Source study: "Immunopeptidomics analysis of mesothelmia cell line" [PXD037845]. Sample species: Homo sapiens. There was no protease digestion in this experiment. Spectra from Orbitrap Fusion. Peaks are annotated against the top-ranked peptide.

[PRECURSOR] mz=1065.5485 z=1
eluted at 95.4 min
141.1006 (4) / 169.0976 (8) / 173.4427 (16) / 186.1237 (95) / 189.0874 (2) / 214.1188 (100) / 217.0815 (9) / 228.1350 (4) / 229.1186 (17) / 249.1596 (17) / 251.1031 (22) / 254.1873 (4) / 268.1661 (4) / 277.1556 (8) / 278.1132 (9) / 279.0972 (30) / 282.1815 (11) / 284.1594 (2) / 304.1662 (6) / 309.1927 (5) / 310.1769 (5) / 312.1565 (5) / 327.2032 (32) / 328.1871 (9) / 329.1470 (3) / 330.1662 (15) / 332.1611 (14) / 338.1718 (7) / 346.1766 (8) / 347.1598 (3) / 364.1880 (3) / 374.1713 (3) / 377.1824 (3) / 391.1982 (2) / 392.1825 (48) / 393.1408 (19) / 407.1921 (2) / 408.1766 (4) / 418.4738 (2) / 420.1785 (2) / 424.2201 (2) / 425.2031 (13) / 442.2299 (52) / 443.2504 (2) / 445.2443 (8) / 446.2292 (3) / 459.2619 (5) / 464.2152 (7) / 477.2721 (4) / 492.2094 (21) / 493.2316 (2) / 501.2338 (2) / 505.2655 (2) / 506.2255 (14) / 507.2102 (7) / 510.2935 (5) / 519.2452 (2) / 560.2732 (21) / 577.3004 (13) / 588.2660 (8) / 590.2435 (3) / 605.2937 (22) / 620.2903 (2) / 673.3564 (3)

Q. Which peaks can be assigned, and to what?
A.
m/z 186.1237: a2
m/z 189.0874: internal-DT-CO
m/z 214.1188: b2
m/z 217.0815: internal-DT
m/z 229.1186: internal-ID
m/z 249.1596: internal-YI-CO
m/z 251.1031: internal-DY-CO
m/z 277.1556: internal-YI
m/z 279.0972: internal-DY
m/z 327.2032: b3
m/z 328.1871: internal-VID
m/z 330.1662: y3-H2O
m/z 392.1825: internal-IDY
m/z 424.2201: b4-H2O
m/z 425.2031: b4-NH3
m/z 442.2299: b4
m/z 443.2504: y4-H2O
m/z 493.2316: internal-YIDT
m/z 505.2655: internal-IDYI
m/z 507.2102: internal-DYID
m/z 577.3004: a5
m/z 588.2660: b5-NH3
m/z 605.2937: b5

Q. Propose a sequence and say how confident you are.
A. NVIDYIDTI
Chance of being right: 0.99

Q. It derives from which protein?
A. Carnosine N-methyltransferase (CARNMT1, Q8N4J0), residues 320 to 328.

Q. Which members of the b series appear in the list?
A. b2, b3, b4 and b5.

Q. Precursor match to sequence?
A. The calculated value is m/z 1065.5463, and the resulting error is +2.1 ppm.